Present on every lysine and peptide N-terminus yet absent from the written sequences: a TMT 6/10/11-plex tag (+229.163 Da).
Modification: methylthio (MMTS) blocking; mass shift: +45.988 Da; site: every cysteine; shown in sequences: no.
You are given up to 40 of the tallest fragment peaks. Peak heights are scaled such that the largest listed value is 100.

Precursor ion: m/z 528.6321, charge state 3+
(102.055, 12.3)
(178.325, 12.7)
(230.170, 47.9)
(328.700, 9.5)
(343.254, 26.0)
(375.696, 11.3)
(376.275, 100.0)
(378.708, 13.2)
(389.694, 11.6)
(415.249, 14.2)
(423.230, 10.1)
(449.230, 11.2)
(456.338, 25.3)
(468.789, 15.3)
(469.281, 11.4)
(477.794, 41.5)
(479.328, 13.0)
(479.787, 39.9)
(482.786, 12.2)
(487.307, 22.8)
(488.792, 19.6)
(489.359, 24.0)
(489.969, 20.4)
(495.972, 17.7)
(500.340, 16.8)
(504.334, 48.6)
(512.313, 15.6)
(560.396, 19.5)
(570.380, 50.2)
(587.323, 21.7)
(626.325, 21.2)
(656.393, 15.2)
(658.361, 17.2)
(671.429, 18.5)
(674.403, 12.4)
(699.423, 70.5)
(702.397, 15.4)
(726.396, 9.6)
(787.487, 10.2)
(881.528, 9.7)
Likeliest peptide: LINELS[Phospho]TQK
How sure: medium, 80%
Runners-up: LINELST[Phospho]QK [very low, 20%]
Too few site-determining ions to place the modification firmly.
Protein: Myosin-4 (Myh4, Q5SX39)
Organism: Mus musculus
Neutral mass: 1582.874 Da
Peak labels, taking the likeliest candidate: 102.055 (imm(E)) | 230.170 (intact tag) | 343.254 (b1) | 376.275 (y1) | 456.338 (b2) | 487.307 (y2-NH3) | 495.972 (precursor-H3PO4 3+) | 504.334 (y2) | 570.380 (b3) | 671.429 (a4) | 674.403 (y4-H3PO4) | 699.423 (b4) | 787.487 (y5-H3PO4) | 881.528 (b6-H3PO4)

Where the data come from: The origin of the sample is Mus musculus. Conditions of this sample: strain: C57BL/6J; material: quadriceps muscle; extract: TiO2 phosphopeptide enrichment (acetyl-lysine flow-through); sex: female; mixed groups: young, aged, aged + Corylin, pooled reference. Digestion was done with trypsin. These spectra were measured on Orbitrap Fusion Lumos.